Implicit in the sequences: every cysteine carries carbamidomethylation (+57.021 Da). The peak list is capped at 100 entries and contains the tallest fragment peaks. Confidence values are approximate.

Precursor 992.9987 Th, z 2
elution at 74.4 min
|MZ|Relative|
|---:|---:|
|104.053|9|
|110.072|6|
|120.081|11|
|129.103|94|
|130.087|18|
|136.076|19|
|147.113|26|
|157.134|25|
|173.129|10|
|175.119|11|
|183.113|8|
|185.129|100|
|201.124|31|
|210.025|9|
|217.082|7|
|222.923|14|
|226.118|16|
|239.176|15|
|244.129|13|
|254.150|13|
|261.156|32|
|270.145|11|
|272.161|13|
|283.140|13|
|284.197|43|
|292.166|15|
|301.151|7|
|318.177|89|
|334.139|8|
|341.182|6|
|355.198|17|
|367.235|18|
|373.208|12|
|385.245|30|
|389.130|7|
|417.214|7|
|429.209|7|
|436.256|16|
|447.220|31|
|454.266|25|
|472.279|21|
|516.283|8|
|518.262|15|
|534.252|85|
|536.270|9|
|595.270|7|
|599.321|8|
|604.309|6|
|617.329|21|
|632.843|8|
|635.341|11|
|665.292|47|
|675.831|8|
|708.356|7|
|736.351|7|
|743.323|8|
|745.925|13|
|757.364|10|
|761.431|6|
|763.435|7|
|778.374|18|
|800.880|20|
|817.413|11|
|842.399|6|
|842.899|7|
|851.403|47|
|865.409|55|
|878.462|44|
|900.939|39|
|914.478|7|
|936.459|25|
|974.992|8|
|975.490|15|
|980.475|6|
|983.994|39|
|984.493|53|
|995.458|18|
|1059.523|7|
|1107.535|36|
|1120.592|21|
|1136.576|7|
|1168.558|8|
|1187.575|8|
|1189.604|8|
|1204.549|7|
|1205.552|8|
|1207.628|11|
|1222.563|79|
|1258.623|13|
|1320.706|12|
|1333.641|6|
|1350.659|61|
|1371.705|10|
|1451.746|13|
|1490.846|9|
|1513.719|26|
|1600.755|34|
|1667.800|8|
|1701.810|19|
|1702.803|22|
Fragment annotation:
y1 +K: 147.113
y2 +N: 261.156
y3 +G: 318.177
y4 +E: 447.220
y5 +S: 534.252
y6 +M: 665.292
y7 +L: 778.374
y8 +S: 865.409
y10 +IE: 1107.535
y11 +D: 1222.563
y12 +K: 1350.659
y12^2+: 675.831
y13 +Y: 1513.719
y13^2+: 757.364
y14 +S: 1600.755
y14^2+: 800.880
y15 +T: 1701.810
y15^2+: 851.403
y16^2+ +V: 900.939
y17^2+ +A: 936.459
b2 +LA: 185.129
b3 +V: 284.197
b4 +T: 385.245
b5 +S: 472.279
b6 +Y: 635.341
b7 +K: 763.435
b8 +D: 878.462
b10 +IE: 1120.592
b11 +S: 1207.628
b11^2+: 604.309
b12 +L: 1320.706
b13 +M: 1451.746
y1-H2O: 129.103
y1-NH3: 130.087
y2-NH3: 244.129
y3-NH3: 301.151
y4-H2O: 429.209
y11-H2O: 1204.549
y12-NH3: 1333.641
y15-H2O^2+: 842.399
y15-NH3^2+: 842.899
b4-H2O: 367.235
b5-H2O: 454.266
b6-H2O: 617.329
b11-H2O: 1189.604
a2: 157.134
p-H2O^2+: 983.994
p-NH3^2+: 984.493
int(VT-CO): 173.129
int(VT-H2O): 183.113
int(VT): 201.124
int(ES): 217.082
int(AVT-H2O): 254.150
int(AVT): 272.161
int(YK): 292.166
immonium M: 104.053
immonium Y: 136.076
y11-H2O iso1: 1205.552
y15 iso1: 1702.803
Candidate peptides: {"LAVTSYKDIESLMSEGNK": "99%"}
Chemical formula: C85H141N21O31S; Calculated mass: 1983.9823 Da; Error: +0.3 ppm; Explained intensity: 80%; Backbone bonds with an ion: 16 of 17; Protein match: Kinesin-like protein KIF13B (KIF13B, Q9NQT8); Location: 189-206; Species: Homo sapiens; Observed mass: 1983.983 Da; Order not fixed by the main ion series: I9-E10

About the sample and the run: organism=Homo sapiens. Recorded for this sample: material: kidney tissue; method: LC-MS/MS, Q Exactive HF. Digestion: trypsin. Spectra were acquired by HCD fragmentation.